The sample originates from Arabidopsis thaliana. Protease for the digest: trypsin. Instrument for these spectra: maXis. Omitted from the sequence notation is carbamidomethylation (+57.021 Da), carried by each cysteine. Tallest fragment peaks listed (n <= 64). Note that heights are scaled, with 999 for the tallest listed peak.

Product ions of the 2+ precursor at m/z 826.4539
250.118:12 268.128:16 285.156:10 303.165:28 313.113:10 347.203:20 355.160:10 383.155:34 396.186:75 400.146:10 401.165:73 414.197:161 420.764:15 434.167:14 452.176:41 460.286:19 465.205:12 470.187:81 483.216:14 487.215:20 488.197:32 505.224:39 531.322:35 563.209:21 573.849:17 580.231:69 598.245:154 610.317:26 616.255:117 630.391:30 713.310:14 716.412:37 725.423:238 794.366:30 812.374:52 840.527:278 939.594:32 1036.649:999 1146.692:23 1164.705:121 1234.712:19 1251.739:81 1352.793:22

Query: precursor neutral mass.
A neutral mass of 1650.893 Da follows from (m/z − 1.00728) × 2.

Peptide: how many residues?
Its length is 16 residues.

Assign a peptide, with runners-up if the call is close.
- DSPTSQPVPIVALATR | 99%

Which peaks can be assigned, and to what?
1036.649: y10; 840.527: y8; 725.423: y14++; 414.197: int(PTSQ); 598.245: b6-H2O; 1164.705: y11; 616.255: b6; 470.187: b5-H2O; 1251.739: y12; 401.165: b4; 812.374: b8; 716.412: y14-H2O++; 531.322: y5; 383.155: b4-H2O; 488.197: b5; 939.594: y9; 630.391: y6; 794.366: b8-H2O; 610.317: int(PTSQPV); 1146.692: y11-H2O; 1352.793: y13; 347.203: y3; 460.286: y4; 1234.712: y12-NH3; 573.849: y11-H2O++; 420.764: y8++; 713.310: b7

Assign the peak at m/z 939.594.
The peak at m/z 939.594 is the ion y9, which here means the last 9 residues (VPIVALATR), charge 1+.

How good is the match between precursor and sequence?
The m/z should be 826.4543 in theory, so the error is -0.5 ppm.

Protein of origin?
Polyadenylate-binding protein 8 (PAB8, Q9FXA2), residues 565 to 580; the same sequence is also encoded elsewhere (other genes: 3).

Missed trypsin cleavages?
None.